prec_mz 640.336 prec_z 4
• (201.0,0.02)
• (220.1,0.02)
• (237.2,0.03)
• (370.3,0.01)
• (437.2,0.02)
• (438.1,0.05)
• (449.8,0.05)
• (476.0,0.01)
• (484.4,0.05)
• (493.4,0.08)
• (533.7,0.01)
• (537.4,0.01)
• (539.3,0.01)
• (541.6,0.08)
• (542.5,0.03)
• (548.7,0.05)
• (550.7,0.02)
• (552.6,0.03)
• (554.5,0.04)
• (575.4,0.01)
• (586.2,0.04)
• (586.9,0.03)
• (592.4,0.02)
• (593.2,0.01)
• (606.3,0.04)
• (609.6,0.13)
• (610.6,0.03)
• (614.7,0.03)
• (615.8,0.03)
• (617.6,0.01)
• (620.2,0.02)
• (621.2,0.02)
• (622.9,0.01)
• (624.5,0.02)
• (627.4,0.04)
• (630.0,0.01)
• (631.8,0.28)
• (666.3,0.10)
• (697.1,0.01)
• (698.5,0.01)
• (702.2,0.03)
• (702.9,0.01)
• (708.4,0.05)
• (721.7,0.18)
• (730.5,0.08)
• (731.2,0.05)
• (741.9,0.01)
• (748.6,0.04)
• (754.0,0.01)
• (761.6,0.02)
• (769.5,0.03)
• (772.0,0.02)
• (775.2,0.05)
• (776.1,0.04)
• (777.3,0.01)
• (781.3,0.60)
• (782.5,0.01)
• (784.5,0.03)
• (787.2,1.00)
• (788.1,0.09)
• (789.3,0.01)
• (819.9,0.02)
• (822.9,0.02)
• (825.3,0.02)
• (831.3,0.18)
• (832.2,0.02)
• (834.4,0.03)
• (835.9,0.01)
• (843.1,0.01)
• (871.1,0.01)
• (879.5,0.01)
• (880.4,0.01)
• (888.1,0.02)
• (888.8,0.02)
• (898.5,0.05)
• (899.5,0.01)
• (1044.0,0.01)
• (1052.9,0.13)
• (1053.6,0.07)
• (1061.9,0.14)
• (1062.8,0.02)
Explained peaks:
  201.0 b2
  449.8 b8(2+)
  493.4 b9(2+)
  609.6 y10(2+)
  666.3 y11(2+)
  721.7 y12-H2O(2+)
  730.5 y12(2+)
  784.5 b7
  787.2 y13(2+) or y20(3+)
  831.3 y14(2+)
  898.5 b8
  899.5 b8 M+1
  1052.9 y18-H2O(2+) or y18-NH3(2+)
  1061.9 y18(2+)
Putative peptide: SIVHPSYNSNT(+27.99)LNNDIM(+15.99)LIKLK, probability 80%
Measured neutral mass: 2557.315 Da

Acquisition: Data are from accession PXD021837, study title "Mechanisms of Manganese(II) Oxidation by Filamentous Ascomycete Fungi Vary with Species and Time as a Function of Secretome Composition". Protease used: trypsin. The mass spectrometer was LTQ Orbitrap. Fragment masses are of low resolution, good to about 0.5 m/z.